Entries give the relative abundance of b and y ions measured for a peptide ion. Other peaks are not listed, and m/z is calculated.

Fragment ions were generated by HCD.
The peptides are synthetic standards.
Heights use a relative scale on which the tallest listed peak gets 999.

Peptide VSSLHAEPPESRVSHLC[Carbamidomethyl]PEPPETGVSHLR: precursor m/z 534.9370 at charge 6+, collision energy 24
175.119 25 y1
187.108 165 b2
213.135 20 y3^2
256.651 88 y4^2
257.149 22 y7^3
262.645 21 b5^2
288.203 29 y2
298.164 10 b6^2
306.185 36 y5^2
334.696 75 y6^2
362.685 26 b7^2
364.865 121 y10^3
385.219 171 y7^2
411.211 13 b8^2
425.262 53 y3
440.230 237 y12^3
449.741 22 y8^2
459.738 18 b9^2
493.573 80 y13^3
498.267 134 y9^2
512.294 276 y4
524.259 37 b10^2
531.268 92 y14^3
538.606 63 b15^3
546.793 999 y10^2
611.362 31 y5
629.644 114 b17^3
659.841 328 y12^2
668.384 85 y6
705.009 130 b19^3
724.362 37 b7
737.360 45 b20^3
739.856 22 y13^2
769.432 69 y7
807.405 24 b15^2
812.725 15 b22^3
865.415 17 b24^3
894.442 24 y24^3
898.474 18 y8
995.527 12 y9
1092.580 20 y10

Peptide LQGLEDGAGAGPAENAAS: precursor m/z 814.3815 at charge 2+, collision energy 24
106.050 40 y1
177.087 205 y2
242.150 502 b2
248.124 95 y3
299.171 290 b3
362.167 148 y4
412.255 271 b4
491.210 72 y5
541.298 297 b5
562.247 23 y6
656.325 378 b6
659.299 433 y7
713.346 125 b7
716.321 879 y8
784.384 808 b8
787.358 129 y9
841.405 235 b9
844.380 525 y10
912.442 999 b10
915.417 48 y11
969.464 582 b11
972.438 101 y12
1087.465 108 y13
1137.553 381 b13
1216.508 44 y14
1266.596 392 b14
1380.639 193 b15
1451.676 140 b16

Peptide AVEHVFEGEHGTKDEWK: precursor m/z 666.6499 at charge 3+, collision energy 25
147.113 305 y1
171.113 391 b2
300.155 97 b3
333.192 778 y2
432.217 70 y7^2
437.214 333 b4
462.235 166 y3
500.746 456 y8^2
536.283 374 b5
568.262 228 b10^2
577.262 62 y4
593.778 330 y10^2
596.773 112 b11^2
647.297 49 b12^2
683.351 69 b6
705.357 34 y5
711.344 41 b13^2
731.833 999 y12^2
768.857 310 b14^2
781.368 712 y13^2
806.404 53 y6
812.394 133 b7
833.379 911 b15^2
849.897 519 y14^2
863.426 249 y7
914.418 650 y15^2
926.418 227 b16^2
998.458 209 b9
1000.485 92 y8

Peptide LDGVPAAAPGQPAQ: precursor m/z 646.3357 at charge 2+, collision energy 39
147.076 919 y1
218.114 465 y2
229.118 312 b2
286.140 644 b3
315.166 999 y3
385.208 38 b4
443.225 23 y4
500.246 11 y5
597.299 258 y6
624.335 22 b7
668.336 41 y7
695.372 43 b8
907.463 16 y10
977.505 11 b11

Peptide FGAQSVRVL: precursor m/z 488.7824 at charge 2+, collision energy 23
132.102 50 y1
205.097 474 b2
231.170 87 y2
276.134 304 b3
351.219 118 y6^2
373.701 160 b7^2
386.737 209 y7^2
387.271 232 y3
404.193 264 b4
415.248 48 y8^2
423.235 302 b8^2
486.340 281 y4
491.225 63 b5
573.372 999 y5
590.293 28 b6
701.430 509 y6
746.394 114 b7
772.468 274 y7
829.489 448 y8
845.463 46 b8

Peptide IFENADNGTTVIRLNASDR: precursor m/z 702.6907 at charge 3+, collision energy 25
175.119 42 y1
261.160 238 b2
390.202 56 b3
416.225 19 y7^2
448.215 8 y4
472.767 33 y8^2
504.245 26 b4
522.301 14 y9^2
572.825 31 y10^2
575.282 34 b5
623.349 32 y11^2
651.860 115 y12^2
690.309 17 b6
708.881 243 y13^2
766.395 392 y14^2
801.913 266 y15^2
858.935 572 y16^2
923.456 999 y17^2
996.990 249 y18^2

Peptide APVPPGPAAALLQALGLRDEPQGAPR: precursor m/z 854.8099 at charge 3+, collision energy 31
169.097 974 b2
175.119 25 y1
268.166 398 b3
272.172 46 y2
343.209 14 y3
365.218 304 b4
400.230 20 y4
462.271 25 b5
519.293 67 b6
598.313 24 y11^2
625.342 210 y6
654.855 16 y12^2
690.373 29 y13^2
754.384 221 y7
754.402 221 y14^2
758.420 10 b9
810.944 63 y15^2
867.487 65 y16^2
869.411 31 y8
903.005 109 y17^2
905.023 9 b19^2
938.524 85 y18^2
969.544 17 b20^2
974.042 35 y19^2
1022.569 181 y20^2
1051.079 235 y21^2
1099.606 894 y22^2
1148.132 999 y23^2
1197.666 175 y24^2

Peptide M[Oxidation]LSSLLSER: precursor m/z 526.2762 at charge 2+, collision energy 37
175.119 172 y1
261.127 217 b2
304.162 32 y2
348.159 45 b3
391.194 184 y3
435.191 4 b4
504.278 253 y4
617.362 134 y5
704.394 364 y6
791.426 999 y7
904.510 135 y8

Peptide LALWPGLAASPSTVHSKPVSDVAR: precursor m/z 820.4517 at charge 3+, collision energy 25
175.119 6 y1
185.128 41 b2
298.213 140 b3
345.224 11 y3
372.206 6 y7^2
484.292 124 b4
548.299 5 y10^2
581.345 8 b5
638.366 6 b6
740.399 34 y14^2
743.405 30 y7
751.450 15 b7
783.915 35 y15^2
819.434 67 y16^2
822.487 5 b8
854.952 85 y17^2
911.495 25 y18^2
940.005 64 y19^2
958.532 10 y9
988.532 999 y20^2
1081.571 41 y21^2
1095.591 15 y10
1479.791 14 y14

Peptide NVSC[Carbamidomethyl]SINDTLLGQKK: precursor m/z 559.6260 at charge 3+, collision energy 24
147.113 47 y1
214.119 123 b2
275.208 9 y2
301.151 11 b3
460.288 16 y4
508.790 21 y9^2
565.332 17 y10^2
573.372 18 y5
608.848 42 y11^2
688.864 88 y12^2
732.380 999 y13^2
765.883 21 b14^2
781.914 45 y14^2
1016.573 20 y9

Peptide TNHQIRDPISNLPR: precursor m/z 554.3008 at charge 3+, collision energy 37
175.119 218 y1
216.098 109 b2
272.172 237 y2
353.157 179 b3
375.704 29 b6^2
398.737 29 y7^2
433.217 182 b7^2
481.215 49 b4
481.744 51 b8^2
499.299 196 y4
534.301 202 y9^2
538.286 24 b9^2
586.331 979 y5
590.844 571 y10^2
594.299 24 b5
638.823 24 b11^2
654.873 999 y11^2
699.415 132 y6
723.402 700 y12^2
750.401 11 b6
780.424 103 y13^2
796.468 928 y7
865.427 51 b7
911.495 85 y8
962.480 10 b8

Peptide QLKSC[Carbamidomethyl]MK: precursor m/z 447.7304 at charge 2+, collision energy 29
147.113 797 y1
242.150 72 b2
278.153 220 y2
327.159 198 y5^2
374.678 82 b6^2
383.701 86 y6^2
438.184 224 y3
457.277 37 b4
525.216 999 y4
617.308 37 b5
653.311 895 y5
748.348 163 b6
766.395 167 y6

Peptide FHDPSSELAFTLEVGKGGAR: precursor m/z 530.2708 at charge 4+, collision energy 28
175.119 20 y1
273.161 8 y6^2
285.135 48 b2
292.627 8 b5^2
322.696 30 y7^2
360.199 56 y4
378.880 86 y11^3
387.217 62 y8^2
400.162 96 b3
400.664 64 b7^2
402.559 16 y12^3
440.254 18 y13^3
443.759 239 y9^2
457.206 99 b8^2
488.294 18 y5
492.725 40 b9^2
494.283 529 y10^2
545.315 165 y6
567.817 999 y11^2
584.246 42 b5
603.336 849 y12^2
644.384 98 y7
657.669 16 y19^3
659.878 207 y13^2
671.278 41 b6
724.399 29 y14^2
767.915 13 y15^2
773.426 93 y8
800.321 417 b7
913.405 123 b8
984.442 49 b9
987.558 21 y10